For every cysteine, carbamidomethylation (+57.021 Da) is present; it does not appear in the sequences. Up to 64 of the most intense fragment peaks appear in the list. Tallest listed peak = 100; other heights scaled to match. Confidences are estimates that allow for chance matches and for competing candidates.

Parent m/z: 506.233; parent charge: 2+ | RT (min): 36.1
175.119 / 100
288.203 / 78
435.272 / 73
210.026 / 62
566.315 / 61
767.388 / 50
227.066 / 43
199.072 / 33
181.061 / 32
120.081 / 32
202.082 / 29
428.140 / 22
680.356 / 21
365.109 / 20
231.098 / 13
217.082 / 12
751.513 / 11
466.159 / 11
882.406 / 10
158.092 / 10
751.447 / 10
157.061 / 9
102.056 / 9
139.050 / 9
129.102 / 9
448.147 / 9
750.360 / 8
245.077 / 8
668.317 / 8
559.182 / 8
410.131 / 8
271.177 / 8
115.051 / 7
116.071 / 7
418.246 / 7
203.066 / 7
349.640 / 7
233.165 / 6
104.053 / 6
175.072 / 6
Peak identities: 175.119 y1 +R | 288.203 y2 +L | 435.272 y3 +F | 566.315 y4 +M | 680.356 y5 +N | 767.388 y6 +S | 882.406 y7 +D | 245.077 b2 +ED | 158.092 y1-NH3 | 271.177 y2-NH3 | 418.246 y3-NH3 | 750.360 y6-NH3 | 227.066 b2-H2O | 428.140 b4-H2O | 559.182 b5-H2O | 102.056 a1 | 217.082 a2 | 175.072 internal-DS-CO | 202.082 internal-SN | 203.066 internal-DS | 448.147 internal-DSNM | 104.053 imm(M) | 120.081 imm(F)
Plausible peptides:
#1 EDSNMFLR	very strong, 99%
Formula: C42H66N12O15S
Backbone bonds with an ion: 7 of 7
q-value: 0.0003
Measured neutral mass: 1010.451 Da

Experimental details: Source species: Macrostomum lignano. Experimental condition: strain: DV1; material: tail tissue; extract: deglycosylated. Protease used: trypsin. Which instrument and fragmentation? Q Exactive and HCD.